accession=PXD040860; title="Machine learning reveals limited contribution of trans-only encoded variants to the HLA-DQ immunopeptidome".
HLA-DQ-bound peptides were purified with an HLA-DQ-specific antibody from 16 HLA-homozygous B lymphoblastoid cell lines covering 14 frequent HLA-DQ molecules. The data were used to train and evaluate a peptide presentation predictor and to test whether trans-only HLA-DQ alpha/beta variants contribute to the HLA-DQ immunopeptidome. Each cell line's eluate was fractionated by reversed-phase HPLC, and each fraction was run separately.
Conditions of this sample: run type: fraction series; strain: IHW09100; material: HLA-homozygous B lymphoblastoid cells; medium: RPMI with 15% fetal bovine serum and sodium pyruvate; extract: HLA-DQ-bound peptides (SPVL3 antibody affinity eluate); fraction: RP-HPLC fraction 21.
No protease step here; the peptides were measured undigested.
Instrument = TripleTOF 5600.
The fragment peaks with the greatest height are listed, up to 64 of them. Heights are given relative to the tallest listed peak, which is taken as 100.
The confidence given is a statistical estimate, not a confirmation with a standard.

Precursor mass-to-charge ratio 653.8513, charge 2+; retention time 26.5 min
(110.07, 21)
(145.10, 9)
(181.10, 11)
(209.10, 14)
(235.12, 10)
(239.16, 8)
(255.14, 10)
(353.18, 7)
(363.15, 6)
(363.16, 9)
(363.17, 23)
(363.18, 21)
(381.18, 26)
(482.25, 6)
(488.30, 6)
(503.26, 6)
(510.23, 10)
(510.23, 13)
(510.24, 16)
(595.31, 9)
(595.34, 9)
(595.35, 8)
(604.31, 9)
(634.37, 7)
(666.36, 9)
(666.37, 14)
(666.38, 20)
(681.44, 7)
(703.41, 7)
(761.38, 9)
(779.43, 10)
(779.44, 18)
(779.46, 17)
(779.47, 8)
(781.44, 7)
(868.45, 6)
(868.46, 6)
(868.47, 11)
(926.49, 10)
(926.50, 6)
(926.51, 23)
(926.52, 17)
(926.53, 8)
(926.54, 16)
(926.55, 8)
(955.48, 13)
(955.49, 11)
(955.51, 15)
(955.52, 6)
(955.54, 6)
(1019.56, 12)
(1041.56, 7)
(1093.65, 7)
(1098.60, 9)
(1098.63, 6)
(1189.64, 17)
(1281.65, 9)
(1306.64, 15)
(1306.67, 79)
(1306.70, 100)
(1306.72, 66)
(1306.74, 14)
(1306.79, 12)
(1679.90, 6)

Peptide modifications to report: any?
Yes. Modification entry: cyclisation to pyroglutamate on the N-terminus.

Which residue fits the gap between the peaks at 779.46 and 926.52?
The spacing comes out at 147.06. That corresponds to phenylalanine (F), residue mass 147.07.

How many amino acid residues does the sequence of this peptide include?
12 residues.

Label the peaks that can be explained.
y2 (255.14), y5 (595.34), y6 (666.37), y7 (779.46), y8 (926.52), y10 (1098.60), b2 (209.10), b4 (381.18), b8 (868.47), b9 (955.49), b11 (1189.64), b11++ (595.31), b4-H2O (363.17), b5-H2O (510.23), a2 (181.10), a4 (353.18), precursor (1306.70), int. FLAR (488.30)

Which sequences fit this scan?
1. (pyro)-QPATFLARSPHV [0.99]

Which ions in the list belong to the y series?
y2, y5, y6, y7, y8 and y10.

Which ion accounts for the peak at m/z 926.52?
You are looking at y8 at m/z 926.52, which corresponds to the last 8 residues (FLARSPHV), charge 1+.